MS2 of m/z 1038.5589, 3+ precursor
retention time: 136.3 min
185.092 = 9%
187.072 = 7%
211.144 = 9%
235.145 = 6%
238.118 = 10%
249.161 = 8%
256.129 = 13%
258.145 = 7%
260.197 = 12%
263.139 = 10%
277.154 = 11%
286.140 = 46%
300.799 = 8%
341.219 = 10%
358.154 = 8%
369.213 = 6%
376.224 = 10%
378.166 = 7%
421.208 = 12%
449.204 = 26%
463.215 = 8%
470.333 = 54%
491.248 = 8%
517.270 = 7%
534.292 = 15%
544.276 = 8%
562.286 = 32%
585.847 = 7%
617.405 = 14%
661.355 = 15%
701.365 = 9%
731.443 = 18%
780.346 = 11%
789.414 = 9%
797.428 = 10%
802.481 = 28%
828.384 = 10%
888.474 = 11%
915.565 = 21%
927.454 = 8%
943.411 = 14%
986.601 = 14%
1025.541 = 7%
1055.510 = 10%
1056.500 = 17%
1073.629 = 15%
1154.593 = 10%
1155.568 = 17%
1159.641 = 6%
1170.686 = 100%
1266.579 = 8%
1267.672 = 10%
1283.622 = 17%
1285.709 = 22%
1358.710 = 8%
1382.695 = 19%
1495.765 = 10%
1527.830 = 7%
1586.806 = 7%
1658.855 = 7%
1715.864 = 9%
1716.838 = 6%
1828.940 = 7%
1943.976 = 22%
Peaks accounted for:
185.092 → PS internal
187.072 → b2
211.144 → PL internal
235.145 → VY-28 internal
238.118 → PSA-18 internal
249.161 → YL-28 internal
256.129 → PSA internal
258.145 → a3
260.197 → y2
263.139 → VY internal
277.154 → YL internal
286.140 → b3
341.219 → LVQ internal
358.154 → YH(cam) internal
369.213 → PSAL internal
376.224 → VYL internal
378.166 → DVY internal
421.208 → a4
449.204 → b4
470.333 → y4
491.248 → DVYL internal
534.292 → a5
544.276 → b5-18
562.286 → b5
585.847 → y11^2+
617.405 → y5
661.355 → b6
731.443 → y6
789.414 → b7
802.481 → y7
888.474 → b8
915.565 → y8
986.601 → y9
1073.629 → y10
1170.686 → y11
1267.672 → y22-18^2+
1285.709 → y12
1358.710 → b11
1527.830 → y14
1586.806 → b13
1715.864 → b14
1828.940 → b15
1943.976 → b16
Assignment: ADVYLVQVLYH(cam)VEELDPSALANFPLLK, probability 70%

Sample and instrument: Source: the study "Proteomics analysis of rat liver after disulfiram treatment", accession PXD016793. The sample was sourced from Rattus norvegicus. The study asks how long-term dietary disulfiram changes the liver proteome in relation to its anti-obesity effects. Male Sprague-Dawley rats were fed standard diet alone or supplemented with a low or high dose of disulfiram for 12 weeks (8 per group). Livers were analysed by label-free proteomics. Sample details: strain: Sprague-Dawley; material: liver; treatment: disulfiram; dose: 100 mg/kg body weight; medium: standard diet; time: 12 weeks. The proteins were cleaved with trypsin. Acquisition: HCD on Q Exactive.